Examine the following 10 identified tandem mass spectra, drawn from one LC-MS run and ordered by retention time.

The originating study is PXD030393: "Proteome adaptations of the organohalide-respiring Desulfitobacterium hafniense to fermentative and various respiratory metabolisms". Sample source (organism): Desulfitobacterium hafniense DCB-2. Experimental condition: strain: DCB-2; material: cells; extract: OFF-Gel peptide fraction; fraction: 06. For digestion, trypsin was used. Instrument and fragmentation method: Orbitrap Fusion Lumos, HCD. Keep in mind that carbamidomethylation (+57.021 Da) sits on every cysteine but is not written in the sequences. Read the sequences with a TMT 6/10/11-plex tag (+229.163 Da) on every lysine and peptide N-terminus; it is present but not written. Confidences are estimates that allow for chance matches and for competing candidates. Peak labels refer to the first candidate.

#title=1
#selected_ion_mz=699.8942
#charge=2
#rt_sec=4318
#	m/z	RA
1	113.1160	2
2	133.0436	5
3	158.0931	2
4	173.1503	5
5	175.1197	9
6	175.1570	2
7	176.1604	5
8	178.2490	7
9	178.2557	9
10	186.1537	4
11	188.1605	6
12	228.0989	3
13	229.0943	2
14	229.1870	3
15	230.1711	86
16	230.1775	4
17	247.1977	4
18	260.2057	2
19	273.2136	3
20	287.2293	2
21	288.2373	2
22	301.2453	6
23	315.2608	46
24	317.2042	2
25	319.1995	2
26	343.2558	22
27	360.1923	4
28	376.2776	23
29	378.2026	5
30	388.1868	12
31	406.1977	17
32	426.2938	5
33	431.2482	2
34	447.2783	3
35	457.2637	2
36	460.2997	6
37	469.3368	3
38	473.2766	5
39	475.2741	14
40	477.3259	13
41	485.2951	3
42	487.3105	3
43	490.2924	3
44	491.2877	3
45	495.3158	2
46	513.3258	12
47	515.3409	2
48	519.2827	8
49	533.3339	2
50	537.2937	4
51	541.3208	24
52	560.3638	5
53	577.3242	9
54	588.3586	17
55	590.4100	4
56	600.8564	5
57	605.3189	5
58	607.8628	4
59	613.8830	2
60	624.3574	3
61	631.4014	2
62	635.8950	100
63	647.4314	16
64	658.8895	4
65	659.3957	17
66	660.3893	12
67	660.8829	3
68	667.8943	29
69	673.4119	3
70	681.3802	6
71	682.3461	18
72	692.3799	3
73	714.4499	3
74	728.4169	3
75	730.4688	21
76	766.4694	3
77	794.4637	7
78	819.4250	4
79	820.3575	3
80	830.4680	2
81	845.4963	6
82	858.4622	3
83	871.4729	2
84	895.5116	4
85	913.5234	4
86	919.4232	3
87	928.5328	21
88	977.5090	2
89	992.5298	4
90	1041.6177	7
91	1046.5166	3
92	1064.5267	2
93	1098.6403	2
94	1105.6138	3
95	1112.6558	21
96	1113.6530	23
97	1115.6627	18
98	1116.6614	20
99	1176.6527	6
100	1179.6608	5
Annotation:
376.2776,y1
477.3259,y2
590.4100,y3
647.4314,y4
794.4637,y5
343.2558,b1
490.2924,b2
605.3189,b3
460.2997,y2-NH3
730.4688,y5-CH4SO
845.4963,y6-CH4SO
992.5298,y7-CH4SO
426.2938,b2-CH4SO
541.3208,b3-CH4SO
858.4622,b6-CH4SO
315.2608,a1
577.3242,a3
667.8943,p-CH4SO²⁺
230.1711,intact tag
Best match: IM(+15.99)DM(+15.99)GLTK (prob. 0.99)
Monoisotopic mass: 1397.7664 Da | Backbone bonds with an ion: 7 of 7

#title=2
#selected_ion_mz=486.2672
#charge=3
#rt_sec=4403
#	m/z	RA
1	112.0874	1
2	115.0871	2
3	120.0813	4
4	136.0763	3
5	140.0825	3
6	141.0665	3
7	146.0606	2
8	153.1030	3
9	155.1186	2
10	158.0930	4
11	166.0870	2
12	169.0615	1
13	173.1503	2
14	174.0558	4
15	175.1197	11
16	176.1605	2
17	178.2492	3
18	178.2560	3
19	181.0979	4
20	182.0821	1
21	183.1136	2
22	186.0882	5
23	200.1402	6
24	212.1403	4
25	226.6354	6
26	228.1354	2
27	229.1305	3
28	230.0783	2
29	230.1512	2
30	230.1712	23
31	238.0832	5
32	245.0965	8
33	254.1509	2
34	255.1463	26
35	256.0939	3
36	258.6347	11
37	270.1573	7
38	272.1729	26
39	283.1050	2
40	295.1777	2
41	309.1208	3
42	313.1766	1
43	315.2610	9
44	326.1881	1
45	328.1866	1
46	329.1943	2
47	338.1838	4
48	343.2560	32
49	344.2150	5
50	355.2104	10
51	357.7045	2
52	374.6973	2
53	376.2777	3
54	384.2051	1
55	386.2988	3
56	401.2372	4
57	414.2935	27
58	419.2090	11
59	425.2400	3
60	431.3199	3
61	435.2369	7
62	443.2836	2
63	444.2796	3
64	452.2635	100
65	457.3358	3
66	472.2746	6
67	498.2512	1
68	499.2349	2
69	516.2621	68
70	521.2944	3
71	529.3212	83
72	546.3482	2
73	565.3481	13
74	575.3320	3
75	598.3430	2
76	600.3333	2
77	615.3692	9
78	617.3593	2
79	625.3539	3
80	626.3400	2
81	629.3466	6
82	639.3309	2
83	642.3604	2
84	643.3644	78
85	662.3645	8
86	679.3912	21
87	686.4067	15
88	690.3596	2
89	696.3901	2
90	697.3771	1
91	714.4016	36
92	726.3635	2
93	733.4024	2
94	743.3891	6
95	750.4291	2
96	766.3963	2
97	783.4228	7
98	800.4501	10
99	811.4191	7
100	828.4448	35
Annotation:
175.1197,y1
272.1729,y2
419.2090,y3
516.2621,y4
258.6347,y4²⁺
629.3466,y5
743.3891,y6
343.2560,b1
414.2935,b2
529.3212,b3
643.3644,b4
714.4016,b5
828.4448,b6
158.0930,y1-NH3
255.1463,y2-NH3
355.2104,y3-CH4SO
452.2635,y4-CH4SO
498.2512,y4-H2O
499.2349,y4-NH3
226.6354,y4-CH4SO²⁺
565.3481,y5-CH4SO
679.3912,y6-CH4SO
726.3635,y6-NH3
750.4291,y7-CH4SO
625.3539,b4-H2O
626.3400,b4-NH3
696.3901,b5-H2O
697.3771,b5-NH3
811.4191,b6-NH3
315.2610,a1
386.2988,a2
615.3692,a4
686.4067,a5
800.4501,a6
186.0882,int(NA)
200.1402,int(NL-CO)
228.1354,int(NL)
230.0783,int(DN)
245.0965,int(PM(+15.99))
112.0874,immonium R-NH3
230.1712,intact tag
Best match: LADNANLPM(+15.99)PR (prob. 0.99)
Monoisotopic mass: 1455.7707 Da | Backbone bonds with an ion: 10 of 10

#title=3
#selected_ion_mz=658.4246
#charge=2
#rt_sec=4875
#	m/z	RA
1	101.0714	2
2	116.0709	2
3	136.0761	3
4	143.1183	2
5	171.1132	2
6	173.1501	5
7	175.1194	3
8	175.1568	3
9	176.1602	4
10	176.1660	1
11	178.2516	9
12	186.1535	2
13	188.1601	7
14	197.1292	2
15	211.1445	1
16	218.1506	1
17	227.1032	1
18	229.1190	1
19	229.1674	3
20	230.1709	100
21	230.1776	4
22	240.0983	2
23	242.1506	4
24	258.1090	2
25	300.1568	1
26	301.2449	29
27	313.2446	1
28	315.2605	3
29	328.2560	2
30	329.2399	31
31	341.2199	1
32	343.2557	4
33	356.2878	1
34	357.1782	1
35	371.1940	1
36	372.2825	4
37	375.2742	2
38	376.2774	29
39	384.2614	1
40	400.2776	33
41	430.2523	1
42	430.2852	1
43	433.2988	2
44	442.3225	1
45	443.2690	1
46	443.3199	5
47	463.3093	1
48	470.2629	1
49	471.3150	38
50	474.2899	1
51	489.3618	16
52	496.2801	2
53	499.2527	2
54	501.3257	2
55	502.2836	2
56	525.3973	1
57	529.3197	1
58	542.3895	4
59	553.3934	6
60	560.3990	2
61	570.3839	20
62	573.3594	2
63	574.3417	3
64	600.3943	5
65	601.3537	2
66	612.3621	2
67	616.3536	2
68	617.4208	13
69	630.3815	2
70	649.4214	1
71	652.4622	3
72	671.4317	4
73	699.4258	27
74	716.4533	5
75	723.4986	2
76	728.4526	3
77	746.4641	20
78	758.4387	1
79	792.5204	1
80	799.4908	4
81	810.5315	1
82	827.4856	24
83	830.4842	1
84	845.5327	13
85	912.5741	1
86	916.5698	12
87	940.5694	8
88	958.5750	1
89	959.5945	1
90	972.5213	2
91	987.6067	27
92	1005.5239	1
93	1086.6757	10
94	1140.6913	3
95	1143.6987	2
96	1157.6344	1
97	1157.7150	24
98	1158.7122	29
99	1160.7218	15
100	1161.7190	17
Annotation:
376.2774,y1
489.3618,y2
617.4208,y3
746.4641,y4
845.5327,y5
916.5698,y6
987.6067,y7
329.2399,b1
400.2776,b2
471.3150,b3
570.3839,b4
699.4258,b5
827.4856,b6
940.5694,b7
600.3943,y3-NH3
728.4526,y4-H2O
301.2449,a1
372.2825,a2
443.3199,a3
542.3895,a4
671.4317,a5
799.4908,a6
912.5741,a7
649.4214,p-H2O²⁺
143.1183,int(AV-CO)
171.1132,int(AV)
229.1190,int(VE)
240.0983,int(EQ-H2O)
242.1506,int(QL)
258.1090,int(EQ)
300.1568,int(AVE)
357.1782,int(VEQ)
371.1940,int(EQL)
470.2629,int(VEQL)
101.0714,immonium Q
230.1709,intact tag
Best match: VAAVEQLK (prob. 0.99)
Monoisotopic mass: 1314.8277 Da | Backbone bonds with an ion: 7 of 7

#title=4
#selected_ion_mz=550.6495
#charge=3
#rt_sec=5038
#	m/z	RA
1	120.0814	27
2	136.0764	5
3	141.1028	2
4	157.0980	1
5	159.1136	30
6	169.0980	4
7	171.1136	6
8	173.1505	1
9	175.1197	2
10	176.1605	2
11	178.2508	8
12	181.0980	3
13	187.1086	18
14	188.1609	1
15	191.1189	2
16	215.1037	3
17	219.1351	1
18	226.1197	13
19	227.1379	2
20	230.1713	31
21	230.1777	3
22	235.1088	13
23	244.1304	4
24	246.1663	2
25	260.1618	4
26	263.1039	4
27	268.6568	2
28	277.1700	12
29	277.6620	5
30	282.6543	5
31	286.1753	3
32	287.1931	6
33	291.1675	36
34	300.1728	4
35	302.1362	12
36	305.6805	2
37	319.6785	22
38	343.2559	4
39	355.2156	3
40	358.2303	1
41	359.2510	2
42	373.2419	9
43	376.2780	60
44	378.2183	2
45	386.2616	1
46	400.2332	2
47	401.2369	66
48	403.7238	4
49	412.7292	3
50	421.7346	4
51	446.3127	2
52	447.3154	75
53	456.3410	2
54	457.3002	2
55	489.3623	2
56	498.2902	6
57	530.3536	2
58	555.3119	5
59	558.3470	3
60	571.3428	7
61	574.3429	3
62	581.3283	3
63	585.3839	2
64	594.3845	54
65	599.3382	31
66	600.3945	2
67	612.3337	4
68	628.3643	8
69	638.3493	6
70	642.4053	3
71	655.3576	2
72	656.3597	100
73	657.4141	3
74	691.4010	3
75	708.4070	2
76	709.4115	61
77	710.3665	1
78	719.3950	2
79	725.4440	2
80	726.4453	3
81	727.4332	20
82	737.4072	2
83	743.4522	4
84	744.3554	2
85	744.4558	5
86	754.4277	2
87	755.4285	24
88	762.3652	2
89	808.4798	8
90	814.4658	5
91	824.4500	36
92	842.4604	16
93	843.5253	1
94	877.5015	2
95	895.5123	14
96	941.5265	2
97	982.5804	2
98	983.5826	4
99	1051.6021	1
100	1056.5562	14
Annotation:
376.2780,y1
447.3154,y2
594.3845,y3
709.4115,y4
808.4798,y5
895.5123,y6
1051.6021,y8
287.1931,b1
401.2369,b2
498.2902,b3
599.3382,b4
656.3597,b5
755.4285,b6
842.4604,b7
941.5265,b8
1056.5562,b9
359.2510,y1-NH3
691.4010,y4-H2O
877.5015,y6-H2O
581.3283,b4-H2O
638.3493,b5-H2O
824.4500,b7-H2O
373.2419,a2
571.3428,a4
628.3643,a5
727.4332,a6
814.4658,a7
157.0980,int(GV)
159.1136,int(VS-CO)
169.0980,int(VS-H2O)
187.1086,int(VS)
215.1037,int(VD)
226.1197,int(GVS-H2O)
235.1088,int(DF-CO)
244.1304,int(GVS)
263.1039,int(DF)
286.1753,int(VSV)
302.1362,int(SVD)
120.0814,immonium F
230.1713,intact tag
Best match: GNPTGVSVDFAK (prob. 0.99)
Monoisotopic mass: 1648.9190 Da | Backbone bonds with an ion: 11 of 11

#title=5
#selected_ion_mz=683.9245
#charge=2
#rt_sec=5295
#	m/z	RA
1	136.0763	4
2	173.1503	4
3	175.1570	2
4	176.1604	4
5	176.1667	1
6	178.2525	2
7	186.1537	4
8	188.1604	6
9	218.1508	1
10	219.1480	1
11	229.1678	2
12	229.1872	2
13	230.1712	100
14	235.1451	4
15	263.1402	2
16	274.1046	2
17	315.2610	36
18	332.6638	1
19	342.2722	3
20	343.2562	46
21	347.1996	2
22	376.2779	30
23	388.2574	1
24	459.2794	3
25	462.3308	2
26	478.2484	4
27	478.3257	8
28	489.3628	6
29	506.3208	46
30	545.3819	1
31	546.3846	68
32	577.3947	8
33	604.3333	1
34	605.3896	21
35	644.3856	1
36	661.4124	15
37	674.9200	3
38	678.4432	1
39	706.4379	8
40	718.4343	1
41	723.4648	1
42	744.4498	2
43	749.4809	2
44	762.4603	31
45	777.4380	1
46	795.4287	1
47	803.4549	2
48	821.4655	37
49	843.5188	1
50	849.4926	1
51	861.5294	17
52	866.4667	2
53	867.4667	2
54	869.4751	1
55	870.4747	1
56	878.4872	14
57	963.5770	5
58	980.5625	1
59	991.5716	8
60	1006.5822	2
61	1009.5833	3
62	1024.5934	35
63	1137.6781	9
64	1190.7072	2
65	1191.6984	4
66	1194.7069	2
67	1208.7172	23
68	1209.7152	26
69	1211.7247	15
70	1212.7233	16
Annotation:
376.2779,y1
489.3628,y2
546.3846,y3
661.4124,y4
762.4603,y5
861.5294,y6
1024.5934,y7
343.2562,b1
506.3208,b2
605.3896,b3
706.4379,b4
821.4655,b5
878.4872,b6
991.5716,b7
644.3856,y4-NH3
744.4498,y5-H2O
843.5188,y6-H2O
1006.5822,y7-H2O
803.4549,b5-H2O
315.2610,a1
478.3257,a2
577.3947,a3
678.4432,a4
963.5770,a7
674.9200,p-H2O²⁺
235.1451,int(YV-CO)
263.1402,int(YV)
274.1046,int(TDG)
136.0763,immonium Y
230.1712,intact tag
Best match: IYVTDGLK (prob. 0.99)
Monoisotopic mass: 1365.8273 Da | Backbone bonds with an ion: 7 of 7

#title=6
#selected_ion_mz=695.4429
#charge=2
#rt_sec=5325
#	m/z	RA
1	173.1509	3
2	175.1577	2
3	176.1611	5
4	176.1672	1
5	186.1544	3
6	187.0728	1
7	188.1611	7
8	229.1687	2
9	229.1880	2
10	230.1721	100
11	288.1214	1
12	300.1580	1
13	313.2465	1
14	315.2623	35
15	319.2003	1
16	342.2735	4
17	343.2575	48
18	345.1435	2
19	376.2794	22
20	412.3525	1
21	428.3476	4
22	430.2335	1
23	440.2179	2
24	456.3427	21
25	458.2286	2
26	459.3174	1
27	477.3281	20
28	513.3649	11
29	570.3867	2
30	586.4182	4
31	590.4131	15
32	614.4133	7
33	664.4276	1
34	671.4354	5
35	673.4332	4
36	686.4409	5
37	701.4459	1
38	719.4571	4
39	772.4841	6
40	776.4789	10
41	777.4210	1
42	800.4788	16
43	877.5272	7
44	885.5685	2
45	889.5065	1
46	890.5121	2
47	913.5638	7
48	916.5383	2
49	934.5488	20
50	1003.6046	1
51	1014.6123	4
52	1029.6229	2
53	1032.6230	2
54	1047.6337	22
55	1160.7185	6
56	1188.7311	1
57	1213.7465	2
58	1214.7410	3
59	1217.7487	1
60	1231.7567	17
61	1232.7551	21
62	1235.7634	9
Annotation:
376.2794,y1
477.3281,y2
590.4131,y3
719.4571,y4
776.4789,y5
877.5272,y6
934.5488,y7
1047.6337,y8
343.2575,b1
456.3427,b2
513.3649,b3
614.4133,b4
671.4354,b5
800.4788,b6
913.5638,b7
1014.6123,b8
459.3174,y2-H2O
701.4459,y4-H2O
916.5383,y7-H2O
1029.6229,y8-H2O
315.2623,a1
428.3476,a2
586.4182,a4
772.4841,a6
885.5685,a7
686.4409,p-H2O²⁺
187.0728,int(GE)
288.1214,int(TGE)
300.1580,int(GEL)
345.1435,int(GTGE)
230.1721,intact tag
Best match: ILGTGELTK (prob. 0.99)
Monoisotopic mass: 1388.8645 Da | Backbone bonds with an ion: 8 of 8

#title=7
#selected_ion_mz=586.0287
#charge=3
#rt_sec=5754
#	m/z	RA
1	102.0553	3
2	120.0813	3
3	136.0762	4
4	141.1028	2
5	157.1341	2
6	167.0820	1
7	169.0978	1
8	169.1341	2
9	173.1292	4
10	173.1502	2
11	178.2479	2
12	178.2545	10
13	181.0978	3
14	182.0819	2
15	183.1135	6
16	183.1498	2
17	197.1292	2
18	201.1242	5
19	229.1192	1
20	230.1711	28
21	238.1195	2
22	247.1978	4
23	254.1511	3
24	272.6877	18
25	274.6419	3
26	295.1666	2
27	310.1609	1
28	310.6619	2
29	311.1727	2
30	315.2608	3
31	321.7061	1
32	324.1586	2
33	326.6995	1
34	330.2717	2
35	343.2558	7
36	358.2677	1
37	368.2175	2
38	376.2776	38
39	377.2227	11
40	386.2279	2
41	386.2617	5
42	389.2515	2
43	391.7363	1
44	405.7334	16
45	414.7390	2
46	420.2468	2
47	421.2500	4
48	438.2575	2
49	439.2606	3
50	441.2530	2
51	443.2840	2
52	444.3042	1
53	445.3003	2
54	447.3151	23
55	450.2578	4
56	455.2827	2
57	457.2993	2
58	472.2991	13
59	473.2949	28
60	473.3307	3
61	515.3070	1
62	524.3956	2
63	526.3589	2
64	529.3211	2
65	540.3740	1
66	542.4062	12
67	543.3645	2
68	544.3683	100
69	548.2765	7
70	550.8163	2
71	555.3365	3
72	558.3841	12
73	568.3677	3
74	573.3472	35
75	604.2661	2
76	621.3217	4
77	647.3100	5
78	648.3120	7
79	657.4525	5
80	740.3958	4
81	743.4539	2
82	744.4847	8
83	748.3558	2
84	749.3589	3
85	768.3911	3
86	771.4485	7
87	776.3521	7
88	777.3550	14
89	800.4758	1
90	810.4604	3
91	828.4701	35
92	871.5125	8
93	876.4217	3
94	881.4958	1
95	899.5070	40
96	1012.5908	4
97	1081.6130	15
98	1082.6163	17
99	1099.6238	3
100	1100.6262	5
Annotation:
376.2776,y1
447.3151,y2
544.3683,y3
272.6877,y3²⁺
657.4525,y4
744.4847,y5
343.2558,b1
472.2991,b2
573.3472,b3
771.4485,b5
828.4701,b6
899.5070,b7
1012.5908,b8
1099.6238,b9
358.2677,y1-H2O
526.3589,y3-H2O
555.3365,b3-H2O
810.4604,b6-H2O
881.4958,b7-H2O
1081.6130,b9-H2O
315.2608,a1
444.3042,a2
743.4539,a5
800.4758,a6
871.5125,a7
141.1028,int(PA-CO)
169.0978,int(PA)
173.1292,int(IS-CO)
183.1135,int(IS-H2O)
201.1242,int(IS)
102.0553,immonium E
230.1711,intact tag
1082.6163,b9-H2O iso1
Best match: IETPTGAISLPAK (prob. 0.99)
Monoisotopic mass: 1755.0548 Da | Backbone bonds with an ion: 11 of 12

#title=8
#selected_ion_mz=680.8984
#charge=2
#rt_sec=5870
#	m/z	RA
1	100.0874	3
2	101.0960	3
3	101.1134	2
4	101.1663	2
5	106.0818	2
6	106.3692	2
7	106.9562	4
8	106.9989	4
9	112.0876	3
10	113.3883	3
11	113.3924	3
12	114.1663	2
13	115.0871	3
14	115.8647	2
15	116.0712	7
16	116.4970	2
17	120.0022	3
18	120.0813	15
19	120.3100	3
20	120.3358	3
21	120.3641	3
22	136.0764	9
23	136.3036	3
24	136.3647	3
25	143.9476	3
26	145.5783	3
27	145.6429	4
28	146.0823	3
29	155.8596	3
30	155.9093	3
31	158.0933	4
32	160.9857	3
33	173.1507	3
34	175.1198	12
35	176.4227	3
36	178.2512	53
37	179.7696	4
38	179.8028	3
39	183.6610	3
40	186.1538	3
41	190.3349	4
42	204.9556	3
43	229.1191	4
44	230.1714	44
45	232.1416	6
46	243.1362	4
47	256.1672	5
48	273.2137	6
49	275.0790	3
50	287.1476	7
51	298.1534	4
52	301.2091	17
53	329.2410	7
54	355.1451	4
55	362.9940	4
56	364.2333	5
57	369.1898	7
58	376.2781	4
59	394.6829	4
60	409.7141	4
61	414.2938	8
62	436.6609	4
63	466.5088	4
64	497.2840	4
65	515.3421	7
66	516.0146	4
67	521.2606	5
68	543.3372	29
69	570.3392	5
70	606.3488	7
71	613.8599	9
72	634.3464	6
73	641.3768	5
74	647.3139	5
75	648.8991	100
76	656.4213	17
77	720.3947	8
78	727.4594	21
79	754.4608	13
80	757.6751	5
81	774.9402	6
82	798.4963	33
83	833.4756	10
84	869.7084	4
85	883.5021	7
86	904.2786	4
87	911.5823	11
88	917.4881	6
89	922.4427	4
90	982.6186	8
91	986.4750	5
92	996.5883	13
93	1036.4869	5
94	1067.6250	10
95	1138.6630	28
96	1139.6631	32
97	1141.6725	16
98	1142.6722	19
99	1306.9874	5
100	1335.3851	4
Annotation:
175.1198,y1
232.1416,y2
301.2091,b1
414.2938,b2
543.3372,b3
656.4213,b4
727.4594,b5
798.4963,b6
911.5823,b7
982.6186,b8
158.0933,y1-NH3
570.3392,y6-CH4SO
641.3768,y7-CH4SO
754.4608,y8-CH4SO
883.5021,y9-CH4SO
996.5883,y10-CH4SO
273.2137,a1
515.3421,a3
648.8991,p-CH4SO²⁺
256.1672,int(LAA)
112.0876,immonium R-NH3
230.1714,intact tag
Best match: ALELAALAM(+15.99)GR (prob. 0.99)
Monoisotopic mass: 1359.7747 Da | Backbone bonds with an ion: 10 of 10

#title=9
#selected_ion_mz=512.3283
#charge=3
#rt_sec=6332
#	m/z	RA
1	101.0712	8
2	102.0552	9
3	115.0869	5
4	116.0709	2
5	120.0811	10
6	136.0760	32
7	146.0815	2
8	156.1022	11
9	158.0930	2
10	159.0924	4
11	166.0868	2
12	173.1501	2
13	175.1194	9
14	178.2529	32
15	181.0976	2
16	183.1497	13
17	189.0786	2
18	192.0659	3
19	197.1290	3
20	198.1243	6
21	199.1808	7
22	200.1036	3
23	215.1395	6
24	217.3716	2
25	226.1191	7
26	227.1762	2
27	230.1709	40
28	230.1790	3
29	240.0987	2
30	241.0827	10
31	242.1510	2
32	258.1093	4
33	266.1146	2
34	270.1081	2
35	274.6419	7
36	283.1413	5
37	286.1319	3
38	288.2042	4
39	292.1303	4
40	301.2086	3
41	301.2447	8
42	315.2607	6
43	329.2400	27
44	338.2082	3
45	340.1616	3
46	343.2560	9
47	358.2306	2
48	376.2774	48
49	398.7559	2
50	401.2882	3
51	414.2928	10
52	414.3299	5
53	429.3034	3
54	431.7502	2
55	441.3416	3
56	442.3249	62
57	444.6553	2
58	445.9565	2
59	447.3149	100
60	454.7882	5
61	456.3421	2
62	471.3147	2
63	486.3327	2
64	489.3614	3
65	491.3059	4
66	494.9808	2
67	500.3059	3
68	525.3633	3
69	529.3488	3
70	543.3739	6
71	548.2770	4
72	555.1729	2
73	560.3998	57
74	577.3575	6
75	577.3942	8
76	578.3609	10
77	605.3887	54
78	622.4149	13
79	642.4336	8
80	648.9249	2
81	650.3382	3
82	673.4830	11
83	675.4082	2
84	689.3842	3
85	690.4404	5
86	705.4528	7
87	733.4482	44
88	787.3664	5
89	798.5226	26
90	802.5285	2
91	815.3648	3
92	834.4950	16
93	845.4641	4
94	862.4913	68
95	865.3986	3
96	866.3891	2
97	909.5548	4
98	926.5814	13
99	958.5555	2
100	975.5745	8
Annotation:
376.2774,y1
447.3149,y2
560.3998,y3
673.4830,y4
802.5285,y5
329.2400,b1
442.3249,b2
605.3887,b3
733.4482,b4
862.4913,b5
975.5745,b6
429.3034,y2-H2O
543.3739,y3-NH3
845.4641,b5-NH3
958.5555,b6-NH3
301.2447,a1
414.3299,a2
577.3942,a3
705.4528,a4
834.4950,a5
199.1808,int(LL-CO)
227.1762,int(LL)
240.0987,int(QE-H2O)
258.1093,int(QE)
292.1303,int(YQ)
101.0712,immonium Q
102.0552,immonium E
136.0760,immonium Y
230.1709,intact tag
Best match: VLYQELLAK (prob. 0.99)
Monoisotopic mass: 1533.9536 Da | Backbone bonds with an ion: 8 of 8

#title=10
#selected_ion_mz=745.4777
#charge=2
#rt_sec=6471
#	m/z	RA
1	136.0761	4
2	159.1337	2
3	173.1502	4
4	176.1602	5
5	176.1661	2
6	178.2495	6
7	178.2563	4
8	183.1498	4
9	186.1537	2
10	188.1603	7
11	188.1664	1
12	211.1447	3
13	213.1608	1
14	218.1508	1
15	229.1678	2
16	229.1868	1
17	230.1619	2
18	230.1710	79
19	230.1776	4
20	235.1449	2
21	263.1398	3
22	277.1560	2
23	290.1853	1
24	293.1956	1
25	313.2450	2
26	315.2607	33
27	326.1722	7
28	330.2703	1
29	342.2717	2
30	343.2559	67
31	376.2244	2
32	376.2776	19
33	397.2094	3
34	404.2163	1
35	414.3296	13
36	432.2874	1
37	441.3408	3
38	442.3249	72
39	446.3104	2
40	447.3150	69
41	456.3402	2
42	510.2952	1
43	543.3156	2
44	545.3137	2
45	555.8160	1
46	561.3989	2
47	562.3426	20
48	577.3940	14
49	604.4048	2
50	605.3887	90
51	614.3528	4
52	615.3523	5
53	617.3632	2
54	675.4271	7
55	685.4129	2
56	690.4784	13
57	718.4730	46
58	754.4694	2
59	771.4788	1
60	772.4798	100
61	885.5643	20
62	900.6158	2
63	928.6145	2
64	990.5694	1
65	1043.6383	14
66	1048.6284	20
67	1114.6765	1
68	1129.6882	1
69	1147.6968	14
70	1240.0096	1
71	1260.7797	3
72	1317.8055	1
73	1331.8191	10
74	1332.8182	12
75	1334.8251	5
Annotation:
376.2776,y1
447.3150,y2
562.3426,y3
675.4271,y4
772.4798,y5
885.5643,y6
1048.6284,y7
1147.6968,y8
343.2559,b1
442.3249,b2
605.3887,b3
718.4730,b4
928.6145,b6
1043.6383,b7
1114.6765,b8
545.3137,y3-NH3
754.4694,y5-H2O
1129.6882,y8-H2O
315.2607,a1
414.3296,a2
577.3940,a3
690.4784,a4
900.6158,a6
183.1498,int(LP-CO)
211.1447,int(LP)
235.1449,int(VY-CO)
263.1398,int(VY)
277.1560,int(YL)
326.1722,int(PID)
376.2244,int(VYL)
397.2094,int(PIDA)
136.0761,immonium Y
230.1710,intact tag
Best match: LVYLPIDAK (prob. 0.99)
Monoisotopic mass: 1488.9321 Da | Backbone bonds with an ion: 8 of 8